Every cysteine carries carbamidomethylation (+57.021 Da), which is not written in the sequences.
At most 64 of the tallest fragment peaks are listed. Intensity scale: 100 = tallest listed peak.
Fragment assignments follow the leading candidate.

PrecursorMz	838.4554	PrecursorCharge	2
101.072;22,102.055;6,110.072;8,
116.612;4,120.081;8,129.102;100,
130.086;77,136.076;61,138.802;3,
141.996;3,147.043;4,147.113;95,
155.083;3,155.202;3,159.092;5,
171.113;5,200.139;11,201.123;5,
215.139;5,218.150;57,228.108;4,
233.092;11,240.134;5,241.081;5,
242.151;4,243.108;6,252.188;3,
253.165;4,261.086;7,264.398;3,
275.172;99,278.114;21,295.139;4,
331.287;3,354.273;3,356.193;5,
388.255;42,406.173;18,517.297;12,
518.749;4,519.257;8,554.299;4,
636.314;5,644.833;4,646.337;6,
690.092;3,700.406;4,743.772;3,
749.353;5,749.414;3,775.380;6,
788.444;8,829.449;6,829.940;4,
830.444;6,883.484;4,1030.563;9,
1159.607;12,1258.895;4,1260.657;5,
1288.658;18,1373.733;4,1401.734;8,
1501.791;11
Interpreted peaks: {"147.113": "y1 +K", "218.150": "y2 +A", "275.172": "y3 +G", "388.255": "y4 +L", "517.297": "y5 +E", "646.337": "y6 +E", "775.380": "y7 +E", "278.114": "b2 +YN", "406.173": "b3 +Q", "519.257": "b4 +L", "788.444": "b6 +LR", "1030.563": "b8 +IE", "1159.607": "b9 +E", "1288.658": "b10 +E", "644.833": "b10^2+", "1401.734": "b11 +L", "129.102": "y1-H2O", "130.086": "y1-NH3", "200.139": "y2-H2O", "201.123": "y2-NH3", "261.086": "b2-NH3", "636.314": "b10-NH3^2+", "1260.657": "a10", "829.449": "prec-H2O^2+", "829.940": "prec-NH3^2+", "171.113": "int(LG)", "242.151": "int(QL)", "243.108": "int(NQ)", "356.193": "int(NQL)", "101.072": "immonium Q", "102.055": "immonium E", "136.076": "immonium Y", "830.444": "prec-NH3^2+ isotope"}
Ranked matches:
* YNQLLRIEEELGAK [confident]
Mods: none
Monoisotopic mass: 1674.8941 Da
Error: +1.3 ppm
Cleavages seen: 11 of 13
Observed mass: 1674.896 Da
Residues whose order the peaks leave open: Y1-N2, L5-R6

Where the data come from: The sample comes from Macrostomum lignano. Recorded for this sample: strain: DV1. Protein cleavage by trypsin. Peptides were fragmented with HCD and the spectra were recorded on Q Exactive.